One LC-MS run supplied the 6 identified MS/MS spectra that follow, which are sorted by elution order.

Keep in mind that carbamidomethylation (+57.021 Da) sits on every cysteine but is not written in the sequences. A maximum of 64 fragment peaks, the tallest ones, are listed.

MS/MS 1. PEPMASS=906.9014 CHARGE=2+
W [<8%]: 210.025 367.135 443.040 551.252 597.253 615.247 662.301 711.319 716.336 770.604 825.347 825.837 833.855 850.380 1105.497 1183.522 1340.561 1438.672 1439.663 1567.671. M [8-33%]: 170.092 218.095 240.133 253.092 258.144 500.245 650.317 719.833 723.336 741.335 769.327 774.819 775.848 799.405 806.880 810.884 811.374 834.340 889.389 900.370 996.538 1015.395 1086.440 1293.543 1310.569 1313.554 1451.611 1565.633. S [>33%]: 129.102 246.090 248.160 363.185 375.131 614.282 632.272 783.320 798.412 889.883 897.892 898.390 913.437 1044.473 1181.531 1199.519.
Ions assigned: p-NH3^2+ = 898.390, b13^2+ = 783.320, y10 = 1181.531, y2 = 248.160, y5 = 614.282, b3 = 375.131, b5 = 632.272, y3 = 363.185, b2 = 246.090, y9 = 1044.473, b10 = 1199.519, y1-H2O = 129.102, y8 = 913.437, p-H2O^2+ = 897.892, y7 = 798.412, int(EK-H2O) = 240.133, y11 = 1310.569, b8 = 1015.395, y4 = 500.245, y12^2+ = 719.833, int(HD) = 253.092, a2 = 218.095, b13-NH3^2+ = 774.819, int(EK) = 258.144, a6 = 741.335, b11 = 1313.554, b13 = 1565.633, b7 = 900.370, b9 = 1086.440, y11-NH3 = 1293.543, b6 = 769.327, y13-NH3^2+ = 775.848, b14-NH3^2+ = 825.347, y12 13C = 1439.663, b5-NH3 = 615.247, int(NHD) = 367.135, y12 = 1438.672, b14^2+ = 833.855, y5-NH3 = 597.253, y12-NH3^2+ = 711.319
Peptide candidates:
* NMEKEHMDAINHDTK - 99%

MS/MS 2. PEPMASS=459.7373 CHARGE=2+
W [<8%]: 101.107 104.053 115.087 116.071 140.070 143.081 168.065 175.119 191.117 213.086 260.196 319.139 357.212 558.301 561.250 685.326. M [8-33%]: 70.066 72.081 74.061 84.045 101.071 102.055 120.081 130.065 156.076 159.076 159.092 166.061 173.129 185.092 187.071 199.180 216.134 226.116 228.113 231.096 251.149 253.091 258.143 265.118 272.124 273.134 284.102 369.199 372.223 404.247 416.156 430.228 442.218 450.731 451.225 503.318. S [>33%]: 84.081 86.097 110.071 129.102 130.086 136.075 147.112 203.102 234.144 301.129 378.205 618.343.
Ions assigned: y7^2+ = 378.205, y1-H2O = 129.102, b2 = 301.129, imm K-NH3 = 84.081, imm Y = 136.075, y1 = 147.112, imm H = 110.071, imm L/I = 86.097, y6 = 618.343, y1-NH3 = 130.086, y2 = 234.144, a2 = 273.134, y5 = 503.318, imm V = 72.081, p-H2O^2+ = 450.731, y4 = 404.247, b3 = 416.156, y2-H2O = 216.134, int(GLS) = 258.143, p-NH3^2+ = 451.225, y7-H2O^2+ = 369.199, int(HN(+0.98)) = 253.091, int(N(+0.98)VG) = 272.124, imm K = 101.107, int(VGLS) = 357.212, b6 = 685.326
Peptide candidates:
* YHN(+0.98)VGLSK - 99%

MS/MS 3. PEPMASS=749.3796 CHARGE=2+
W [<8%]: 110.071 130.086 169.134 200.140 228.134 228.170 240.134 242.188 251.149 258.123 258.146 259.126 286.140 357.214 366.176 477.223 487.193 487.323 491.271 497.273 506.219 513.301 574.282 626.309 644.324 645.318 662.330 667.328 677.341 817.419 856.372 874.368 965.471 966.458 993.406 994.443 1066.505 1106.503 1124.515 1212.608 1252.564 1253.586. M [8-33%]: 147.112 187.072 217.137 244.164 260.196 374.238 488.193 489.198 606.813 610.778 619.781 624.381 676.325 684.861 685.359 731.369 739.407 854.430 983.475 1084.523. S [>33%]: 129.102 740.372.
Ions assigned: y1-H2O = 129.102, p-H2O^2+ = 740.372, y9 = 1084.523, y3 = 374.238, y5 = 624.381, b11^2+ = 619.781, y1 = 147.112, y2 = 260.196, y10^2+ = 606.813, y6 = 739.407, y7 = 854.430, b11-H2O^2+ = 610.778, y8 = 983.475, b2 = 187.072, b12^2+ = 676.325, y12^2+ 13C = 685.359, y12^2+ = 684.861, imm H = 110.071, b10-H2O = 1106.503, int(HI) = 251.149, b5-H2O = 497.273, b8 = 874.368, y4 = 487.323, y8-H2O = 965.471, b6 = 644.324, b9^2+ = 506.219, y9-H2O = 1066.505, y1-NH3 = 130.086, int(IN-CO) = 200.140, int(VK) = 228.170, y3-NH3 = 357.214, b10 = 1124.515, b3 = 286.140, b6-H2O = 626.309, y10 = 1212.608, b12-H2O^2+ = 667.328, int(IN) = 228.134, b8-H2O = 856.372, y8-NH3 = 966.458, a3 = 258.146, int(DHI) = 366.176, y2-H2O = 242.188
Peptide candidates:
* EGVKTEN(+0.98)DHINLK - 99%

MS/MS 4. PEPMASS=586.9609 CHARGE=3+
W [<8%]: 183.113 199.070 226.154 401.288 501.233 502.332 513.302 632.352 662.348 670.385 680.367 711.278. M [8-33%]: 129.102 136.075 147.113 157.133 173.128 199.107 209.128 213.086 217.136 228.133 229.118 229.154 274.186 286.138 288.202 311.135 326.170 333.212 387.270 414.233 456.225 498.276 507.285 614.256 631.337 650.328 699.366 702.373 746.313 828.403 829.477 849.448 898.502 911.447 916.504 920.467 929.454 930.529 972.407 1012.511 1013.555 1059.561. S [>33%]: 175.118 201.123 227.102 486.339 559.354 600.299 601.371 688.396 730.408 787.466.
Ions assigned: y6 = 688.396, y7 = 787.466, y5 = 559.354, y1 = 175.118, y9 = 1013.555, y9^2+ = 507.285, b6-H2O = 614.256, y8 = 916.504, y9-H2O^2+ = 498.276, int(PEV) = 326.170, int(VEG) = 286.138, y2 = 288.202, b7 = 746.313, b9 = 972.407, y8-H2O = 898.502, y3 = 401.288, b2-H2O = 199.070, y4 = 502.332, y6-H2O = 670.385
Peptide candidates:
* ESGMNLNPEVEGTLIR - 99%

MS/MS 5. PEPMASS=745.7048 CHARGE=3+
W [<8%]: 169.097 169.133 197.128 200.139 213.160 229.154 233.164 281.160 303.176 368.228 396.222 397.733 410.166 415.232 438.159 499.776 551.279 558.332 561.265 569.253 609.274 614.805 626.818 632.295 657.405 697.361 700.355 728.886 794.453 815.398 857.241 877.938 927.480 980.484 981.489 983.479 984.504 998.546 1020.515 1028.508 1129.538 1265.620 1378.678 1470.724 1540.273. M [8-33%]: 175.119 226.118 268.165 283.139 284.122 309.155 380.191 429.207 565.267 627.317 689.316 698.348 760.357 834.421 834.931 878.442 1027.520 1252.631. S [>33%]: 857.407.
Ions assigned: y8 = 857.407, y8^2+ = 429.207, y6 = 689.316, int(PGE) = 284.122, y7 = 760.357, int(PQ) = 226.118, int(PQG) = 283.139, y10 = 1027.520, y12 = 1252.631, int(LPG) = 268.165, y12^2+ 13C = 627.317, y1 = 175.119, int(PVAF) = 415.232, y12^2+ = 626.818, int(PQGL) = 396.222, y13^2+ = 700.355, b13 = 1265.620, int(PGEPVA) = 551.279, b10 = 983.479, y2 = 303.176, int(PV) = 197.128, int(PV-CO) = 169.133, b6 = 569.253, y4 = 561.265, y5 = 632.295, int(PA) = 169.097, b14 = 1378.678, y14 = 1470.724
Peptide candidates:
* GDLPGEPVAFPQGLPAGAEEQR - 99%

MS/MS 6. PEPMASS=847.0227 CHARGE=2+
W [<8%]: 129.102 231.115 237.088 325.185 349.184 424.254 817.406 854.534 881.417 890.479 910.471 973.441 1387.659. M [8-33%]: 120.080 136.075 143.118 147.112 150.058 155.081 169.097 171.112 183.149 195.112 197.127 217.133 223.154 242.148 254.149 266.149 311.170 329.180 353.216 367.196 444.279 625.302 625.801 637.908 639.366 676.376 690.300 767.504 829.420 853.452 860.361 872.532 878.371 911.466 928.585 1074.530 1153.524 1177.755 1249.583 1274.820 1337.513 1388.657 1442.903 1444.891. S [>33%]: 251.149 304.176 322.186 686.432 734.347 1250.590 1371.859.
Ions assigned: b3-H2O = 304.176, b2 = 251.149, y13 = 1371.859, b3 = 322.186, y13^2+ = 686.432, y12^2+ = 637.908, a2 = 223.154, y4 = 444.279, y14 = 1442.903, y12 = 1274.820, y11 = 1177.755, y7 = 767.504, int(APP) = 266.149, int(PP) = 195.112, int(AP) = 169.097, y1 = 147.112, y8 = 854.534, y1-H2O = 129.102
Peptide candidates:
* HLAPPPLLSPLLPSIK - 99%

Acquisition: The sample material stems from Homo sapiens. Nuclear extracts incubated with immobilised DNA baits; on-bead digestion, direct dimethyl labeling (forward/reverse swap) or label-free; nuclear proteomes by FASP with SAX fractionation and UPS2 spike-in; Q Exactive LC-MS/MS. Recorded for this sample: strain: K562; treatment: none (nuclear proteome); extract: nuclear extract, FASP digest; method: label-free, SAX fractionation; fraction: SAX pH 8. Digested with trypsin. MS2 fragmentation method: HCD.